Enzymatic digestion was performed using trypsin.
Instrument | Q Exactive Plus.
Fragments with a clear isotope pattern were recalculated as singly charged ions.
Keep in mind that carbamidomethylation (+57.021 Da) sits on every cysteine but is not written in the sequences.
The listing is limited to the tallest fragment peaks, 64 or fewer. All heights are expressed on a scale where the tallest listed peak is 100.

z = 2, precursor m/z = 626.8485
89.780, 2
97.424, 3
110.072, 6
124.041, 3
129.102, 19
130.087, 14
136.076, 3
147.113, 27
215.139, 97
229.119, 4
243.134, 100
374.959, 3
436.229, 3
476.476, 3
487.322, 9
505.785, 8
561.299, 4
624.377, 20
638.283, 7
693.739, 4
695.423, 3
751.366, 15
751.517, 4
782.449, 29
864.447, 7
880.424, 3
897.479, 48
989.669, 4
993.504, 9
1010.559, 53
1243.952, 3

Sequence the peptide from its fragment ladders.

The precursor's neutral mass is 1251.682 Da, given m/z 626.8485 and charge 2+.

y series (read from the C-terminus; start 19.018, water plus a proton):
y1 147.113: +128.095 = K
y 487.322: +340.209 = a gap of unknown composition
y 624.377: +137.055 = H
y 695.423: +71.046 = A
y 782.449: +87.026 = S
y 897.479: +115.030 = D
y 1010.559: +113.080 = L/I
Intact peptide (MH+) less the final y ion: 242.13 = a gap that fits E + L/I, or K + N (order open)

The b-ion series, read from the N-terminus, with a start of 1.007 (one proton):
b2 243.134: +242.127 = a gap that fits E + L/I, or K + N (order open)
b 880.424: +637.290 = a gap of unknown composition
b 993.504: +113.080 = L/I
Step from the final b ion to the whole peptide (MH+ - H2O): 241.18 = a gap that fits K + L/I (order open)

Between the cleavages of b 880.424 and y 487.322, by the precursor mass: 114.05 = possibly N, or G + G
Between the cleavages of b 993.504 and y 147.113, by the precursor mass: 113.08 = L/I

The steps fix [gap 242.127]LDSAH[gap 114.05]LLK, where a mass stands for residues that they leave open. Each L may be isoleucine.

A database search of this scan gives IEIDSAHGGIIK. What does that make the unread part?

Gap 242.127 -> IE (242.127)
Gap 114.05 -> GG (114.043)
The whole peptide comes to 1251.682 Da, against 1251.682 measured.

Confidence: almost certain
Fragment assignments:
mz,ion
110.07,imm. H
129.10,y1-18
130.09,y1-17
147.11,y1
215.14,a2
229.12,internal ID
243.13,b2
487.32,y5
505.79,y10^2+
561.30,y11-18^2+
624.38,y6
695.42,y7
782.45,y8
880.42,b9
897.48,y9
993.50,b10
1010.56,y10